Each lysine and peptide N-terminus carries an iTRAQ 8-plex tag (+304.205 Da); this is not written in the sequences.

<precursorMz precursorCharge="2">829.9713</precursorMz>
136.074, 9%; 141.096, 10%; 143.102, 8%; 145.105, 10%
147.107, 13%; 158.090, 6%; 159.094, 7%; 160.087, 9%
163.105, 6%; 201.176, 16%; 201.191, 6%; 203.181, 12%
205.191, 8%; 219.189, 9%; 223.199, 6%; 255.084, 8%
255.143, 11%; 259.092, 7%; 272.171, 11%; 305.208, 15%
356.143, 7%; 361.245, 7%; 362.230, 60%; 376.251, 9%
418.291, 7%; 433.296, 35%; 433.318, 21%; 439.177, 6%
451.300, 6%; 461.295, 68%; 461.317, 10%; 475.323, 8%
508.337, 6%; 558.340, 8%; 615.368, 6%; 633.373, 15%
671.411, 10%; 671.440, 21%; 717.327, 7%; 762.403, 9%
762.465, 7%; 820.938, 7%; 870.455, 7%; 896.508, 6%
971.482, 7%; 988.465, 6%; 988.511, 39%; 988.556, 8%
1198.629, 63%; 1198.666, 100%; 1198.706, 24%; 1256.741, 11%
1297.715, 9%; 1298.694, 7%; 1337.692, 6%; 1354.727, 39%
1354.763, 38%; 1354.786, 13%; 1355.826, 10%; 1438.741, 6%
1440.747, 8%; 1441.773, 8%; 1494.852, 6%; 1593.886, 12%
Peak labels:
- y2, 272.171
- y5, 633.373
- y6, 762.403
- y8, 988.511
- y10, 1198.629
- y11, 1297.715
- b1, 362.230
- b2, 461.295
- b4, 671.440
- y1-NH3, 158.090
- y2-NH3, 255.143
- y5-H2O, 615.368
- y8-NH3, 971.482
- int PEE, 356.143
Sequences that fit:
1) GVPIPEETLFPR, 0.99
Modified residues: only the fixed ones; Theoretical neutral mass: 1657.9346 Da; Precursor mass error: -4.0 ppm; Matched intensity: 35%; Bonds covered: 6 of 11; Organism: Thermococcus eurythermalis; Precursor neutral mass: 1657.928 Da; Order not fixed by the main ion series: P3-I4, P5-E6, T8-F10, P11-R12

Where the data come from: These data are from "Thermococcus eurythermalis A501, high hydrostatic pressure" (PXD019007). Sample source (organism): Thermococcus eurythermalis. Sample details: strain: A501; material: cells; medium: Thermococcales rich medium; genome: CP008887-CP008888. The peptides result from digestion with trypsin. Instrument | TripleTOF 5600.